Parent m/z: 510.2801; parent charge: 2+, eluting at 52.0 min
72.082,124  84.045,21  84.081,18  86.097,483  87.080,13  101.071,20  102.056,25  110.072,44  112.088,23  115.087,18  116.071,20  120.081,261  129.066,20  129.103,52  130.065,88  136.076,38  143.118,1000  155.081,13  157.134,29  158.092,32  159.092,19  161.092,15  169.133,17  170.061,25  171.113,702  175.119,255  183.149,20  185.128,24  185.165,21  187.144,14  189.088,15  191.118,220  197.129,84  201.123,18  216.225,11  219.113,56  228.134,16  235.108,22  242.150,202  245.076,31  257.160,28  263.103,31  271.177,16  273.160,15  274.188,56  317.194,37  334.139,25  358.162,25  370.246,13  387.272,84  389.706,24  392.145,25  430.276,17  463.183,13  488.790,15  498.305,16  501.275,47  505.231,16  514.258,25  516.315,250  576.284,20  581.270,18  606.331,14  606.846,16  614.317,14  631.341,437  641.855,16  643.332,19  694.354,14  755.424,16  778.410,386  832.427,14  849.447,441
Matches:
#1 GLAFDELVR	near certain
Modifications: none
Intensity explained: 86%
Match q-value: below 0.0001
Protein match: UDP-N-acetylmuramoylalanine--D-glutamate ligase (murD, Q0RNP3)
Residues: 367-375
Residues the ladder does not order: G1-L2
Ions assigned: 143.12 [a2+] | 171.11 [b2+] | 86.10 [imm L/I] | 849.45 [y7+] | 631.34 [y5+] | 778.41 [y6+] | 120.08 [imm F] | 175.12 [y1+] | 516.32 [y4+] | 191.12 [internal-AF-CO] | 242.15 [b3+] | 72.08 [imm V] | 387.27 [y3+] | 219.11 [internal-AF] | 274.19 [y2+] | 501.28 [precursor-H2O++] | 158.09 [y1-NH3+] | 245.08 [internal-DE] | 263.10 [internal-FD] | 157.13 [internal-LA-CO] | 257.16 [y2-NH3+] | 358.16 [internal-DEL] | 334.14 [internal-AFD] | 102.06 [imm E] | 392.15 [internal-FDE] | 185.13 [internal-LA] | 389.71 [y6++] | 112.09 [imm R-NH3] | 235.11 [internal-FD-CO] | 84.05 [imm E-H2O] | 505.23 [internal-FDEL] | 498.31 [y4-H2O+] | 614.32 [y5-NH3+] | 832.43 [y7-NH3+] | 370.25 [y3-NH3+] | 463.18 [internal-AFDE]

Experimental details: The sample analysed here came from Frankia alni ACN14a. Experimental condition: strain: ACN14a. The protease used was trypsin. Instrument: Q Exactive.